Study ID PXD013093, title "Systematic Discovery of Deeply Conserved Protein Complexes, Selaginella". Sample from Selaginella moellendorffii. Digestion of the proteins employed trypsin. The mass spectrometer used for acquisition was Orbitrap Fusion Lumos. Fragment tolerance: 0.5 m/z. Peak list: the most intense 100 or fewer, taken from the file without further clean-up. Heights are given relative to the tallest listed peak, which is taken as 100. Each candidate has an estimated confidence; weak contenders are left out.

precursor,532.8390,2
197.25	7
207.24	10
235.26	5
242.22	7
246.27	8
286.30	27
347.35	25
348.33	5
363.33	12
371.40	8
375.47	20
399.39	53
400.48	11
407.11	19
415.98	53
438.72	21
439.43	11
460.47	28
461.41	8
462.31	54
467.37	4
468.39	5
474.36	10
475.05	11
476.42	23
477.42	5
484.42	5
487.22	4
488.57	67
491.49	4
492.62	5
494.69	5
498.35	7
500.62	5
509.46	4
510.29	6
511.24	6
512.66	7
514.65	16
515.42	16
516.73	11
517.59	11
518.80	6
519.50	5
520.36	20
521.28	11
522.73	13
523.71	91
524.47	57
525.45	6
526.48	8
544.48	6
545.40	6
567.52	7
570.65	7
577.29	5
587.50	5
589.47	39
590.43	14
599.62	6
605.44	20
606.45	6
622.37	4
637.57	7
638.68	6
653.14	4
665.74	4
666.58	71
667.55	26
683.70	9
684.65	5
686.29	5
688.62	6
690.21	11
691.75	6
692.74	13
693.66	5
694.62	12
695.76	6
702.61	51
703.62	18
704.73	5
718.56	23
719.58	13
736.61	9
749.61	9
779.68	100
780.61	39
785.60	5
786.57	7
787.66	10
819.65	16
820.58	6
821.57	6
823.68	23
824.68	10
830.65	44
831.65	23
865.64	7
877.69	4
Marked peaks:
- y3 +PVA, 286.30
- y4 +L, 399.39
- y7 +PVV, 694.62
- y8 +E, 823.68
- y9^2+ +K, 476.42
- b2 +IK, 242.22
- b3 +E, 371.40
- b4 +P, 468.39
- b5 +V, 567.52
- b6 +V, 666.58
- b7 +L, 779.68
- b9^2+ +PV, 488.57
- p-H2O^2+, 523.71
- y4 M+1, 400.48
- b6 M+1, 667.55
- y7 M+1, 695.76
- b7 M+1, 780.61
- y8 M+1, 824.68
Putative peptide: IKEPVVLPVA
Confidence in the match: 99%
Runners-up: n/a
Formula: C51H89N11O13 | Intensity explained: 37% | Cleavages seen: 8 of 9 | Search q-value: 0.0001 | Order not fixed by the main ion series: P8-V9